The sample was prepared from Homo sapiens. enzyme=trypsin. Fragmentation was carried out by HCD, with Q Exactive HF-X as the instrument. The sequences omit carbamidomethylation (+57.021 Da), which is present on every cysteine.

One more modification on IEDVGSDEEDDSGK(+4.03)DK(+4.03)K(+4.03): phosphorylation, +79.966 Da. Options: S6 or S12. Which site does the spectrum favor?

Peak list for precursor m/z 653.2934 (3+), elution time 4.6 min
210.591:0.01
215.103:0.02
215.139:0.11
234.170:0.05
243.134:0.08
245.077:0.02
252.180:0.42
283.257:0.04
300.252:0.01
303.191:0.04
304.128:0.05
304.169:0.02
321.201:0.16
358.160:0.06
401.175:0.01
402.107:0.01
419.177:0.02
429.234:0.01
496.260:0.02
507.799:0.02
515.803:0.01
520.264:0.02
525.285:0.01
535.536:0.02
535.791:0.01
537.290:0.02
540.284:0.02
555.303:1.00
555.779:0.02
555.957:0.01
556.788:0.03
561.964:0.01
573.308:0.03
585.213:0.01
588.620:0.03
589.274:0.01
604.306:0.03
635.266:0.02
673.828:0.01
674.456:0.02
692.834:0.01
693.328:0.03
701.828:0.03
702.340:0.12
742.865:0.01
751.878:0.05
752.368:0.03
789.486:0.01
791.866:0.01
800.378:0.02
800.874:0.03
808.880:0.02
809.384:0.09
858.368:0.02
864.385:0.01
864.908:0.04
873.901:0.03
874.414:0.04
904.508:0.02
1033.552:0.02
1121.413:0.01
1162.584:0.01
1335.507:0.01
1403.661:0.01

A modification at S6 accounts for y6 at 674.456, y8 at 904.508 and y9 at 1033.552, whereas one at S12 does not. The modified residue is S6: IEDVGS(+79.97)DEEDDSGK(+4.03)DK(+4.03)K(+4.03).

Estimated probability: 0.99
Peak identities:
- y13-H3PO4^2, 702.34
- a2, 215.14
- y15-H3PO4^2, 809.38
- b2, 243.13
- b3, 358.16
- y14-H3PO4^2, 751.88
- y2, 283.26
- y16-H3PO4^2, 873.90
- y6, 674.46
- y8, 904.51
- y15^2, 858.37
- y9, 1033.55
- y13-H3PO4, 1403.66
- y12-H3PO4^2, 673.83
- y10, 1162.58
- y7, 789.49